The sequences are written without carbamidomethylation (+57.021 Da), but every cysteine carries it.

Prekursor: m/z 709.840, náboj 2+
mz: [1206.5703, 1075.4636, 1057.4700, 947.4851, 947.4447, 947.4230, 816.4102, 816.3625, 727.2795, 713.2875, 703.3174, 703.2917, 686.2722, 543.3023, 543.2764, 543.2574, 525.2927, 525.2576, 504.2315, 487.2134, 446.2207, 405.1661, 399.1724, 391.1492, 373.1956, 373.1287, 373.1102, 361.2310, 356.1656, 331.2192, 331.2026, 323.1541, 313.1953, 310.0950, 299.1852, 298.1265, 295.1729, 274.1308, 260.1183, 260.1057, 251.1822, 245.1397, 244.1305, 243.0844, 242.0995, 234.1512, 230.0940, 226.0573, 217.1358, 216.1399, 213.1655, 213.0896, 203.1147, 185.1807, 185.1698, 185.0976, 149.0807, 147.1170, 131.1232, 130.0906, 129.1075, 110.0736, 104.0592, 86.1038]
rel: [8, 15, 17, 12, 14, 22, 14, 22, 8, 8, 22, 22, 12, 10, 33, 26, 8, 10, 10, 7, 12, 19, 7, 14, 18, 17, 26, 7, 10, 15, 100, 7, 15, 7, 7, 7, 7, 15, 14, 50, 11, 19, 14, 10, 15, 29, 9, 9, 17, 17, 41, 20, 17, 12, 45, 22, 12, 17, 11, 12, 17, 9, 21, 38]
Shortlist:
1. VLMQMLCPDPSK	99%
Theoretical neutral mass: 1417.6768 Da
Explained intensity: 48%
Backbone bonds with an ion: 10 of 11
Measured neutral mass: 1417.665 Da
Order not shown by the fragments: V1-L2
Assigned peaks: 147.12 = y1 +K, 234.15 = y2 +S, 331.20 = y3 +P, 446.22 = y4 +D, 543.28 = y5 +P, 703.32 = y6 +C, 816.41 = y7 +L, 947.42 = y8 +M, 1075.46 = y9 +Q, 1206.57 = y10 +M, 213.17 = b2 +VL, 129.11 = y1-H2O, 130.09 = y1-NH3, 216.14 = y2-H2O, 313.20 = y3-H2O, 525.26 = y5-H2O, 686.27 = y6-NH3, 1057.47 = y9-H2O, 185.17 = a2, 373.13 = int(CPD), 373.20 = int(LMQ), 391.15 = int(MQM), 405.17 = int(MLC), 504.23 = int(LMQM)

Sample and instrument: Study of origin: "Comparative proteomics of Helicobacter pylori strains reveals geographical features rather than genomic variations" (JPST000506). Sample details: organism: Helicobacter pylori. Peptides were generated by digestion with trypsin.